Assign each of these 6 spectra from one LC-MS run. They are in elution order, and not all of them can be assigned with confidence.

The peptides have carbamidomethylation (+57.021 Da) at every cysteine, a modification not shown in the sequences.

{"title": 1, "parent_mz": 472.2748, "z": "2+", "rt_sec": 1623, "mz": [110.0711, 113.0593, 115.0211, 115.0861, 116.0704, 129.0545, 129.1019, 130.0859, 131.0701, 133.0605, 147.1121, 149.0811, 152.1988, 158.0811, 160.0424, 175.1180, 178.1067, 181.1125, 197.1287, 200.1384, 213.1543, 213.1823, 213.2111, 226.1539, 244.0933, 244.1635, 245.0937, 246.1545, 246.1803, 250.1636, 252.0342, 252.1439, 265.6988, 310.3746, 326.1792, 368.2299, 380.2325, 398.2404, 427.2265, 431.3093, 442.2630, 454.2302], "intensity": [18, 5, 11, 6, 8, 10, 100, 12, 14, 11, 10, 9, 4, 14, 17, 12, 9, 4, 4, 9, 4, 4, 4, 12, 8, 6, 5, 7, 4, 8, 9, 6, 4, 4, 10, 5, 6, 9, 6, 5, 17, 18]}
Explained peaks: none
Top candidate: not identified

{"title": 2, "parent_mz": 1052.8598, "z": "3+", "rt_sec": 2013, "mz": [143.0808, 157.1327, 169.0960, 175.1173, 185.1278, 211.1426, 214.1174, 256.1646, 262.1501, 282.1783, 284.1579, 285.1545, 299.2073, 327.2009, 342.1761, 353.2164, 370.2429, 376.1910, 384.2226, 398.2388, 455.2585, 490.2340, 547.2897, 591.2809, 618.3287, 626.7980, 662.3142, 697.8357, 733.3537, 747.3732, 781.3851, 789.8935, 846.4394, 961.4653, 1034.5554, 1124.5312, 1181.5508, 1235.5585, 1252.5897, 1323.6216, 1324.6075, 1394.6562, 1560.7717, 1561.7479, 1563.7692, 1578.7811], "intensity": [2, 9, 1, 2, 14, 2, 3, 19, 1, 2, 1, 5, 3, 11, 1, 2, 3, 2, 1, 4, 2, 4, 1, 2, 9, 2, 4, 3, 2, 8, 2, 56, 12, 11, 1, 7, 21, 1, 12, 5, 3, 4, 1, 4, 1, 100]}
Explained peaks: none
Top candidate: unknown

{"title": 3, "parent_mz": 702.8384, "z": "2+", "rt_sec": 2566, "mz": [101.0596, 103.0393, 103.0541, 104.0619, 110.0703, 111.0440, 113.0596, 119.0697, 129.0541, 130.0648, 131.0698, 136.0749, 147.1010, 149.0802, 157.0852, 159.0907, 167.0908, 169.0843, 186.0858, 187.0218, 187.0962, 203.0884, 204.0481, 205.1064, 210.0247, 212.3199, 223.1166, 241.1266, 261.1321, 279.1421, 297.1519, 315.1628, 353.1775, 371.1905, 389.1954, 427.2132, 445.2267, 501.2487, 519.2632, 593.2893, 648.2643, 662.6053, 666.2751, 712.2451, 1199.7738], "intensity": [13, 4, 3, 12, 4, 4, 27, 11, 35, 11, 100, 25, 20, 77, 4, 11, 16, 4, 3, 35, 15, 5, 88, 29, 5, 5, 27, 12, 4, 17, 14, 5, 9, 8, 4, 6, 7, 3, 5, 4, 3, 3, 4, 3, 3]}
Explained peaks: none
Top candidate: no reliable match

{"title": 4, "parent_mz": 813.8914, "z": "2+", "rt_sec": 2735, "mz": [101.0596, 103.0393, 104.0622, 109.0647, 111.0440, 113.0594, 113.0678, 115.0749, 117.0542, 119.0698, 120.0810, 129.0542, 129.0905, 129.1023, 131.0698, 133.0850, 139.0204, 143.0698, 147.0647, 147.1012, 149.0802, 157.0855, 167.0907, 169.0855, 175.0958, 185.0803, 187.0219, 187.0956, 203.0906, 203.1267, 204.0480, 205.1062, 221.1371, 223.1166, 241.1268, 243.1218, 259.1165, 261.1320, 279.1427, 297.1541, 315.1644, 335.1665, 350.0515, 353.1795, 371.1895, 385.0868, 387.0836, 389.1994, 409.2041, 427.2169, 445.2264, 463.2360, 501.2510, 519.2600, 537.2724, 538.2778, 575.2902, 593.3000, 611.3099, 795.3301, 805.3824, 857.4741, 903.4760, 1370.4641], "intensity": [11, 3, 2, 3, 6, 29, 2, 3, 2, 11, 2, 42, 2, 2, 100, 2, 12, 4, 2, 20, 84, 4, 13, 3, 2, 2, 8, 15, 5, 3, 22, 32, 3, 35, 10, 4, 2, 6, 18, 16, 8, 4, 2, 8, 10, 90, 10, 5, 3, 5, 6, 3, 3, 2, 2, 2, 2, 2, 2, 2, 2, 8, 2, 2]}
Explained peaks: none
Top candidate: not identified

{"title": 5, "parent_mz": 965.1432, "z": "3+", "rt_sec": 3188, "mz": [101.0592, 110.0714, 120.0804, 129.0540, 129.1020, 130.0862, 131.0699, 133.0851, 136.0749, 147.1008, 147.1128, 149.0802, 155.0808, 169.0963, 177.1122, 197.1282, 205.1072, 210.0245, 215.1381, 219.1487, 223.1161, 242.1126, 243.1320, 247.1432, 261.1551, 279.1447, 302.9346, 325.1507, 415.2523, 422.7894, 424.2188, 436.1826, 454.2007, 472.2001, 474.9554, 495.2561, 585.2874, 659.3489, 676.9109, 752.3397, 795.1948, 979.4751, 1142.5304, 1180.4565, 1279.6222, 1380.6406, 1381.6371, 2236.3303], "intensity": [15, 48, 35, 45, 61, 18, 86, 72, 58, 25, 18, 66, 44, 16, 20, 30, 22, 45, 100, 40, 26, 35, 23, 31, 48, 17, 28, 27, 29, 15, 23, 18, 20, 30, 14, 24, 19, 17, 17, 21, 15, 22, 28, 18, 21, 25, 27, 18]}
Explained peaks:
m/z 147.1128: y1
m/z 261.1551: y2
m/z 424.2188: y3
m/z 495.2561: y4
m/z 979.4751: y8
m/z 1142.5304: y9
m/z 1279.6222: y10
m/z 1380.6406: y11
m/z 243.1320: b2
m/z 585.2874: b6
m/z 129.1020: y1-H2O
m/z 130.0862: y1-NH3
m/z 215.1381: a2
m/z 242.1126: internal-PGS
m/z 472.2001: internal-PGSTE
m/z 110.0714: H immonium
m/z 136.0749: Y immonium
m/z 1381.6371: y11 M+1
Top candidate: ELPGSTELTGSTNLITHYNLEQAYNK - 90%
Calculated mass: 2892.4141 Da
Cleavages seen: 10 of 25
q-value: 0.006
Order not fixed by the main ion series: E1-L2, P3-T6, E7-I15, N19-Q22

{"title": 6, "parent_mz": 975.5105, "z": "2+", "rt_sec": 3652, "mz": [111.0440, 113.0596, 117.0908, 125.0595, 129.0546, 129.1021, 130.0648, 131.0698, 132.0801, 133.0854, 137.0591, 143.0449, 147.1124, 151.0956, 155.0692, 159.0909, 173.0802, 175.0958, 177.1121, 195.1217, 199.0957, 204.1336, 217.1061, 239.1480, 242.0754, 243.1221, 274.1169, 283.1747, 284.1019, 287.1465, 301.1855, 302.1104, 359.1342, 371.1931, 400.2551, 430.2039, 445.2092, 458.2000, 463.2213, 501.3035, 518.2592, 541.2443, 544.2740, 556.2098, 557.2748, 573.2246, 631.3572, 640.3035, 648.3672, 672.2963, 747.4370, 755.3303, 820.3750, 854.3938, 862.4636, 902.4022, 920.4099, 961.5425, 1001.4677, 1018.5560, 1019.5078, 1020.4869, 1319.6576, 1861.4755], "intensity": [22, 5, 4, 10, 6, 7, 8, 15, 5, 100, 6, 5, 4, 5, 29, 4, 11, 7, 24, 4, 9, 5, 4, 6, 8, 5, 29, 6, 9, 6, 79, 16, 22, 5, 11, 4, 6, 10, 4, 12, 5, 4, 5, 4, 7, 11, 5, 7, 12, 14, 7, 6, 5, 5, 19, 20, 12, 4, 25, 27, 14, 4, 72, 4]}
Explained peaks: none
Top candidate: not identified

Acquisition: Sample source (organism): Homo sapiens. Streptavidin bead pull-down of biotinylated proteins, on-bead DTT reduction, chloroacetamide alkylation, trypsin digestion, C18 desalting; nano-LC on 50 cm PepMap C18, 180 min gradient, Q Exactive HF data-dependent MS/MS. Conditions of this sample: material: cultured cells incubated with human plasma; treatment: human plasma and biotin (TurboID proximity labeling); extract: streptavidin pull-down of biotinylated proteins. The sample was digested using trypsin. Frag. method: HCD.